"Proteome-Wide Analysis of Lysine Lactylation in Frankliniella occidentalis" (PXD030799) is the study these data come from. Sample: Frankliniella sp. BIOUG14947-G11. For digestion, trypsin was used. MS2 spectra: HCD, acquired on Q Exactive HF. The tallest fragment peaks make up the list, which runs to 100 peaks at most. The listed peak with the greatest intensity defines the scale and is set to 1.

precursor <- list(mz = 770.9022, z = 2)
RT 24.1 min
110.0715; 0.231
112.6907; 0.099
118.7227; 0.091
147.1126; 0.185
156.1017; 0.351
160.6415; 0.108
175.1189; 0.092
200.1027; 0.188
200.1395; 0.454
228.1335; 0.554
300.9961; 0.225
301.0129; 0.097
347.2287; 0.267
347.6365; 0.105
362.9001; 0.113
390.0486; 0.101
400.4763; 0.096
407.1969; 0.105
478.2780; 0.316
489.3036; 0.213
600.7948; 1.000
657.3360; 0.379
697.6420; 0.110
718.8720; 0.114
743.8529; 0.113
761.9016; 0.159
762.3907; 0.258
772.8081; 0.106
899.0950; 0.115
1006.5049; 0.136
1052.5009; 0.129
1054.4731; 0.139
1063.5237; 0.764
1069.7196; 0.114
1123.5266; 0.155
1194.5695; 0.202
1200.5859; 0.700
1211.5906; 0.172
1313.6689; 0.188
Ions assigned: 147.1126 is y1, 347.2287 is y2, 489.3036 is y4, 1006.5049 is y9, 1063.5237 is y10, 1200.5859 is y11, 600.7948 is y11++, 1313.6689 is y12, 657.3360 is y12++, 228.1335 is b2, 478.2780 is b4, 1052.5009 is b10, 1123.5266 is b11, 1194.5695 is b12, 200.1395 is a2, 761.9016 is precursor-H2O++, 762.3907 is precursor-NH3++, 110.0715 is immonium H
Call: NIIHGSDSVEAAK(lac)K [high, 85%]; else something unlisted [very low, 15%]
Calculated monoisotopic mass: 1539.7893 Da
Intensity explained: 70%
Backbone bonds with an ion: 8 of 13
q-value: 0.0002
Order not shown by the fragments: N1-I2, S6-E10